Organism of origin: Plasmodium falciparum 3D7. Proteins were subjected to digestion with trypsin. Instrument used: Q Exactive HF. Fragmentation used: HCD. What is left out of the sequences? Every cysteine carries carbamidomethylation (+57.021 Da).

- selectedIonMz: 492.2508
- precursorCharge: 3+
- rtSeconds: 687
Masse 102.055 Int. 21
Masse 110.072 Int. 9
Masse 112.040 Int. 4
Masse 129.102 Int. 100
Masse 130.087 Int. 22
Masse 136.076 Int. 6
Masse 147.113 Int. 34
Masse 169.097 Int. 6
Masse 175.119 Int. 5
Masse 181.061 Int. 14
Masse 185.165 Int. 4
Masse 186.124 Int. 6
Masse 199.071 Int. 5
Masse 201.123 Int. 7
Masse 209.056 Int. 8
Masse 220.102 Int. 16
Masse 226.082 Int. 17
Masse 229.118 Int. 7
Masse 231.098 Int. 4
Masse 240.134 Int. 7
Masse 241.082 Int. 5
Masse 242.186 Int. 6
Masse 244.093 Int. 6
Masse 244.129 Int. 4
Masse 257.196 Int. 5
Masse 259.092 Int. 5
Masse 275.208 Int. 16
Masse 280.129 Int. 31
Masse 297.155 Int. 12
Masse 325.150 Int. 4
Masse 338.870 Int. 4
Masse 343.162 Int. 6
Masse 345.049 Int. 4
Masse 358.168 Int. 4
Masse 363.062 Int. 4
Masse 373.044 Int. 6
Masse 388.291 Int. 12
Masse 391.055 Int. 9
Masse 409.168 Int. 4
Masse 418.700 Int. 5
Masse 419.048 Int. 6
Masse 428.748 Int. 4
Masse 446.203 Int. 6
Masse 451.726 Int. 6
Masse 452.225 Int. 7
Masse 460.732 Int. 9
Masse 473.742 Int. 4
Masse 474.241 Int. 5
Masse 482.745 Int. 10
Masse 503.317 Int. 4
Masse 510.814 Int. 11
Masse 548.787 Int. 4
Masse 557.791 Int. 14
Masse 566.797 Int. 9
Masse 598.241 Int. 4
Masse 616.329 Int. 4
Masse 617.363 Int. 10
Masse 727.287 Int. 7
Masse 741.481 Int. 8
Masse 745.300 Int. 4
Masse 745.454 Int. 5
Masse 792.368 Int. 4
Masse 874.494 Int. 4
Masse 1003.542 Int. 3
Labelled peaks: y1 (147.113), y2 (275.208), y3 (388.291), y4 (503.317), y5 (617.363), y6 (745.454), y7 (874.494), y8 (1003.542), y9(2+) (566.797), y10(2+) (616.329), b2 (244.093), b3 (343.162), y1-H2O (129.102), y1-NH3 (130.087), y2-H2O (257.196), y7-H2O(2+) (428.748), y9-H2O(2+) (557.791), b2-H2O (226.082), b3-H2O (325.150), a1 (102.055)
Proposed sequence: ENVEEEKNDIKK
Match probability: 0.99
Formula: C61H103N17O25; Calculated monoisotopic mass: 1473.7311 Da; Matched intensity: 49%; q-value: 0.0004; Protein's organism: Plasmodium falciparum; Residues whose order the peaks leave open: E1-N2